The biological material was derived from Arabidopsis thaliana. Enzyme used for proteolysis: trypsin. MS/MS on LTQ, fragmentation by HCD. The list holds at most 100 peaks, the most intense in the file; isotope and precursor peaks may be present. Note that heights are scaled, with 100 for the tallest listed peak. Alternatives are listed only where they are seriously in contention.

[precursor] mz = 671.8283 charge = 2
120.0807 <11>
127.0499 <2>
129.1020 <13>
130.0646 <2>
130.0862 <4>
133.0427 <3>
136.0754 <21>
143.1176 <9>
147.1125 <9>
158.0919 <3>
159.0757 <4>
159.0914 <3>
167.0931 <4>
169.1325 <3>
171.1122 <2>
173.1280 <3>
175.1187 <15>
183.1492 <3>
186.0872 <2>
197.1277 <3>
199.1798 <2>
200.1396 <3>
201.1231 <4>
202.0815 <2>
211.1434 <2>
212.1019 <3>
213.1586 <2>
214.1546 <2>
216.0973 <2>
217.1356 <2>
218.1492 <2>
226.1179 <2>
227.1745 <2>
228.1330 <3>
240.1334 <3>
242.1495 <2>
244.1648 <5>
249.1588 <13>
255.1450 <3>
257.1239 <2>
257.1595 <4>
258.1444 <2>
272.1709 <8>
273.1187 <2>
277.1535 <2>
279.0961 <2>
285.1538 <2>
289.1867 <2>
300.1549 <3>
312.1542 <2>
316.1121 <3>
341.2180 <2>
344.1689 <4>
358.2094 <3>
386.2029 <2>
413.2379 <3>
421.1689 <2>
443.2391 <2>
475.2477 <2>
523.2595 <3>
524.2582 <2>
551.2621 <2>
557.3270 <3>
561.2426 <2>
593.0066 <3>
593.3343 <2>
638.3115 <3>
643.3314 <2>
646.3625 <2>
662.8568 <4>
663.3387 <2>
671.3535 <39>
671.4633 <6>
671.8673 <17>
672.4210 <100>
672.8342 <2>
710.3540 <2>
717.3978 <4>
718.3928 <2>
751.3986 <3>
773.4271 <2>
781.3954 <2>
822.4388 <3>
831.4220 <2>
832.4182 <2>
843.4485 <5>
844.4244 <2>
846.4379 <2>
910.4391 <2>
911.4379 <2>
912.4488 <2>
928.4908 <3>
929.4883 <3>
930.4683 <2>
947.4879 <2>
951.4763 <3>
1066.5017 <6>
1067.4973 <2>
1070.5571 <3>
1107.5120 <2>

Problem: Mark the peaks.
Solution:
m/z 147.1125: y1
m/z 218.1492: y2
m/z 289.1867: y3
m/z 475.2477: y4
m/z 638.3115: y5
m/z 751.3986: y6
m/z 822.4388: y7
m/z 951.4763: y8
m/z 1066.5017: y9
m/z 277.1535: b2
m/z 129.1020: y1-H2O
m/z 130.0862: y1-NH3
m/z 200.1396: y2-H2O
m/z 201.1231: y2-NH3
m/z 249.1588: a2
m/z 316.1121: internal DEA
m/z 421.1689: internal YE[Carbamidomethyl]A
m/z 136.0754: immonium Y
m/z 1067.4973: y9 M+1

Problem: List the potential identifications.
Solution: LYDEALYE[Carbamidomethyl]AAK
Est. probability: 0.90

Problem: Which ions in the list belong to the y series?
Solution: y1, y2, y3, y4, y5, y6, y7, y8 and y9.

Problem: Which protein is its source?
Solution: Clathrin heavy chain 1 (CHC1, Q0WNJ6), residues 1219 to 1229; it is shared, with other genes numbering 3.

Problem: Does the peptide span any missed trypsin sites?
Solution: No site was missed.

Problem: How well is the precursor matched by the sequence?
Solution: m/z (calc) = 671.8299; error = -2.4 ppm.